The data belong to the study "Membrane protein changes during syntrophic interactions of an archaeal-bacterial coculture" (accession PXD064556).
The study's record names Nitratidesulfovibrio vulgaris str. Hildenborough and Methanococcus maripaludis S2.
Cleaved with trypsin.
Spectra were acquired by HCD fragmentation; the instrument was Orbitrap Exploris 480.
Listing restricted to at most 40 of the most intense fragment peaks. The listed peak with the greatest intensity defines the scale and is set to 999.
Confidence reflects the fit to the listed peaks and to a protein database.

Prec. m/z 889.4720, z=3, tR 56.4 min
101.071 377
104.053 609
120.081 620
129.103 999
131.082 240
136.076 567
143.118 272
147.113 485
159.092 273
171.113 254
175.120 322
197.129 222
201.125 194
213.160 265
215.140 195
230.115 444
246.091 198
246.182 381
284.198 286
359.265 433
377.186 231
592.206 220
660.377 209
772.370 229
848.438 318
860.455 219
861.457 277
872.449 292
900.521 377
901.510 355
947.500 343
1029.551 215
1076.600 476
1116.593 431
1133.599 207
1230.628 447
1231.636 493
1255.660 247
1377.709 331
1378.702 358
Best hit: GVMNYVLAVITQFNSENAQEVIVK, good
Calculated monoisotopic mass: 2665.3785 Da | Precursor error: +5.9 ppm | Intensity explained: 76% | Cleavages seen: 11 of 23 | Protein's organism: Methanococcus maripaludis | Measured neutral mass: 2665.394 Da | Order not fixed by the main ion series: G1-V2, M3-A8, I10-Q12, N17-V21
Peak annotations:
101.071 377 imm. Q
104.053 609 imm. M
120.081 620 imm. F
129.103 999 a2
131.082 240 unassigned
136.076 567 imm. Y
143.118 272 int AV-CO
147.113 485 y1
159.092 273 unassigned
171.113 254 int AV
175.120 322 unassigned
197.129 222 int IT-H2O
201.125 194 unassigned
213.160 265 int VL
215.140 195 int IT
230.115 444 int TQ
246.091 198 int MN
246.182 381 y2
284.198 286 int VLA
359.265 433 y3
377.186 231 int NYV
592.206 220 unassigned
660.377 209 unassigned
772.370 229 unassigned
848.438 318 b8
860.455 219 y15²⁺
861.457 277 unassigned
872.449 292 unassigned
900.521 377 y8
901.510 355 unassigned
947.500 343 b9
1029.551 215 y9
1076.600 476 unassigned
1116.593 431 y10
1133.599 207 unassigned
1230.628 447 y11
1231.636 493 y11 isotope
1255.660 247 y22²⁺
1377.709 331 y12
1378.702 358 y12 isotope